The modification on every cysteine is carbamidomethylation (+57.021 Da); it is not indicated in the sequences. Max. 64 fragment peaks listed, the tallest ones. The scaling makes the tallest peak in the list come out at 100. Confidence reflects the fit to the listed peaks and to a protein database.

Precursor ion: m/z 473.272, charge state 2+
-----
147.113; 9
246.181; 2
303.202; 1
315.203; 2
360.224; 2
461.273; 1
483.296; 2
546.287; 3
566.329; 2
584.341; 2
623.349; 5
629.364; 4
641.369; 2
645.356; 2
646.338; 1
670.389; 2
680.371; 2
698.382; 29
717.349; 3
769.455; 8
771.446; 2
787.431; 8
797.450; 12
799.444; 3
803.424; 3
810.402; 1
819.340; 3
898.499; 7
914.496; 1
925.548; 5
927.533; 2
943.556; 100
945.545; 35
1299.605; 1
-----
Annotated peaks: 147.113 y1 +K, 246.181 y2 +V, 303.202 y3 +G, 360.224 y4 +G, 461.273 y5 +T, 645.356 y7 +PS, 803.424 y9 +SA, 698.382 y8-H2O
Rank 1: K[Methyl]SAPSTGGVK
Confidence: fairly high
Modified residues: methylation on K1
Monoisotopic mass: 944.5291 Da
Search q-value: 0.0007
Species: Homo sapiens
Stretches of unproven order: S2-A3, P4-S5

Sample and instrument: organism=Homo sapiens. Proteins were digested with trypsin. Spectra from Q Exactive.